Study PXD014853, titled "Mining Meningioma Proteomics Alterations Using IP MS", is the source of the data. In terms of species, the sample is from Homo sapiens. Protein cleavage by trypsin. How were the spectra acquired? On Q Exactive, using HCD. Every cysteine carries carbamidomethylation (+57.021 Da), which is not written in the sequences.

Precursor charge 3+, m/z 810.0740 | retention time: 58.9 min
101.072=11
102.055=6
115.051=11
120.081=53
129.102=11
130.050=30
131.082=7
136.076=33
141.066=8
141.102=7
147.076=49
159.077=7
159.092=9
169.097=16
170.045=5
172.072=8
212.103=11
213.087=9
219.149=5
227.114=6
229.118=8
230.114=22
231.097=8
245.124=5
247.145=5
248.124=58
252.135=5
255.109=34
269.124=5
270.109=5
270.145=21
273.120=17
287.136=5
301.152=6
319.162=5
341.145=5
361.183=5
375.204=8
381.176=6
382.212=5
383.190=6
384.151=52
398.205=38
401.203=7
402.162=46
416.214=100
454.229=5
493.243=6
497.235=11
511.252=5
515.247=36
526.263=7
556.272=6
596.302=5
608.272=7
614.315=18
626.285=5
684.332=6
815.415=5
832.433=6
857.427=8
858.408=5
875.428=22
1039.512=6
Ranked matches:
1. (carb)-AGTELVNFLSYFVELGTQPATQ [0.90]
Modifications: carbamylation on the N-terminus; Monoisotopic mass: 2427.1958 Da; Mass error: +1.8 ppm; Intensity explained: 86%; Protein: Apolipoprotein A-II (APOA2, P02652); Position in protein: 79-100; Taxon: Homo sapiens
What each peak is: y(1) (147.08), y(2) (248.12), y(3) (319.16), y(4) (416.21), b(1) (115.05), b(2) (172.07), b(3) (273.12), b(4) (402.16), b(5) (515.25), b(6) (614.32), b(8) (875.43), y(1)-NH3 (130.05), y(2)-H2O (230.11), y(2)-NH3 (231.10), y(3)-H2O (301.15), y(4)-H2O (398.21), y(5)-H2O (526.26), y(7)-H2O (684.33), b(3)-H2O (255.11), b(4)-H2O (384.15), b(5)-H2O (497.24), b(6)-H2O (596.30), b(8)-NH3 (858.41), a(3) (245.12), internal GT-CO (131.08), internal GT-H2O (141.07), internal PA-CO (141.10), internal GT (159.08), internal PA (169.10), internal FV-CO (219.15), internal VE (229.12), internal FV (247.15), internal PAT-H2O (252.14), internal GTQ-H2O (269.12), internal PAT (270.15), internal GTQ (287.14), internal NFL (375.20), internal GTEL (401.20), internal FLSY (511.25), imm(Q) (101.07), imm(E) (102.06), imm(F) (120.08), imm(Y) (136.08)